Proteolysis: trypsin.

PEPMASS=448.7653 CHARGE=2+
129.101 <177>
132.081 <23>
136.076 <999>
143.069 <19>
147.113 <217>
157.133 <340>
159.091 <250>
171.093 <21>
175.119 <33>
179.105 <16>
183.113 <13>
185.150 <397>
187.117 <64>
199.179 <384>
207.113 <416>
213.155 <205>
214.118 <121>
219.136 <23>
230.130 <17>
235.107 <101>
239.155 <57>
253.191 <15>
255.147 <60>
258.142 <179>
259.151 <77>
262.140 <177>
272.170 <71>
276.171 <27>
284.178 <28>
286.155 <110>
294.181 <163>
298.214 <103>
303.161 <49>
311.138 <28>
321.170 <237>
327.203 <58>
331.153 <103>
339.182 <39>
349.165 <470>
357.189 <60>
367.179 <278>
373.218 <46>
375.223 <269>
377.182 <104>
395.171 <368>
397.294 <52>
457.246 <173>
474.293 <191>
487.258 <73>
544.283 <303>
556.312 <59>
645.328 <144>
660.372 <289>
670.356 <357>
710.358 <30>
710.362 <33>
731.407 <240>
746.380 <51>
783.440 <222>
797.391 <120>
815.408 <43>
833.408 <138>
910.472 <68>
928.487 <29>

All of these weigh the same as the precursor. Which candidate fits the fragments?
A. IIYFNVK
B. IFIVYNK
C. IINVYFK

C
For the b and y ions, the match counts are 3 for A, 2 for B and 6 for C.

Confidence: confident, 99%
Fragment annotation: y1 +K = 147.113 | y2 +F = 294.181 | y3 +Y = 457.246 | y4 +V = 556.312 | y5 +N = 670.356 | y6 +I = 783.440 | y1-H2O = 129.101 | y2-H2O = 276.171 | a2 = 199.179 | int. INV = 327.203 | int. NVY = 377.182 | immonium Y = 136.076